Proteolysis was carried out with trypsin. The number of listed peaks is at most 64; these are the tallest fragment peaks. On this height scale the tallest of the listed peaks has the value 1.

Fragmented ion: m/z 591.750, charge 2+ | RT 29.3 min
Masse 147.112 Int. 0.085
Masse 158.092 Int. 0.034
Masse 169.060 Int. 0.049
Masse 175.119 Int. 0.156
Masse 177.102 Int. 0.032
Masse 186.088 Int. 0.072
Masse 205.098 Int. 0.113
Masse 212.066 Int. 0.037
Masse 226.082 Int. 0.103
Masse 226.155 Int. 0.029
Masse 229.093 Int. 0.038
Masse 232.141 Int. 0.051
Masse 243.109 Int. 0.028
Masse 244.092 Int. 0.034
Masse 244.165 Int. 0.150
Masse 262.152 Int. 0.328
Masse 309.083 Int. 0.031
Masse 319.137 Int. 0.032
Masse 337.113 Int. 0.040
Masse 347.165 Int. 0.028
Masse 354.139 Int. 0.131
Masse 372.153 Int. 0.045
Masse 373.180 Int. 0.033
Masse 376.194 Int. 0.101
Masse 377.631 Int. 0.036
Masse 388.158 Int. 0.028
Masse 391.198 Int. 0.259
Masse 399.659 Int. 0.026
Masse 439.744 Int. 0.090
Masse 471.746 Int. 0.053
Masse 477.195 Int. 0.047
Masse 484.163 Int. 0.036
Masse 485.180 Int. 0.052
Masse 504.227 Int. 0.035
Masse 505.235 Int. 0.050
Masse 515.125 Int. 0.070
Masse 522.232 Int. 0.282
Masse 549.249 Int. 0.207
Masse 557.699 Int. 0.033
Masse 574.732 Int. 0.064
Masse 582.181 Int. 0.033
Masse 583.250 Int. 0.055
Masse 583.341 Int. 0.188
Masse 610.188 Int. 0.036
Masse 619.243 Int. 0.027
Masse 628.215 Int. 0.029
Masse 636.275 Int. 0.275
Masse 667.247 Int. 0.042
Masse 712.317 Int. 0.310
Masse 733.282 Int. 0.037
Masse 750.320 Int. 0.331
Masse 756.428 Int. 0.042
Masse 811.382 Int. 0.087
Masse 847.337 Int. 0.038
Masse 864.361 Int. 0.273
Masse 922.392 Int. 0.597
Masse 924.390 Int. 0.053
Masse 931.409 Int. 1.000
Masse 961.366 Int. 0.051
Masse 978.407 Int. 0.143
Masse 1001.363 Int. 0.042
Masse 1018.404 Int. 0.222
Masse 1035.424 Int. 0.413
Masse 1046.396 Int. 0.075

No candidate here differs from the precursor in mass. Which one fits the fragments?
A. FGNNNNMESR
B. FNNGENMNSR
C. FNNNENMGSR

Answer A: FGNNNNMESR. Series b and y, matched ions: 11 for A, 5 for B and 5 for C.

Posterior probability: 0.99
Identified fragments: 158.09 -> y1-NH3; 175.12 -> y1; 177.10 -> a2; 205.10 -> b2; 229.09 -> int(NN); 262.15 -> y2; 319.14 -> b3; 373.18 -> y3-H2O; 391.20 -> y3; 504.23 -> y4-H2O; 522.23 -> y4; 619.24 -> y5-NH3; 636.28 -> y5; 733.28 -> y6-NH3; 750.32 -> y6; 847.34 -> y7-NH3; 864.36 -> y7; 961.37 -> y8-NH3; 978.41 -> y8; 1018.40 -> y9-NH3; 1035.42 -> y9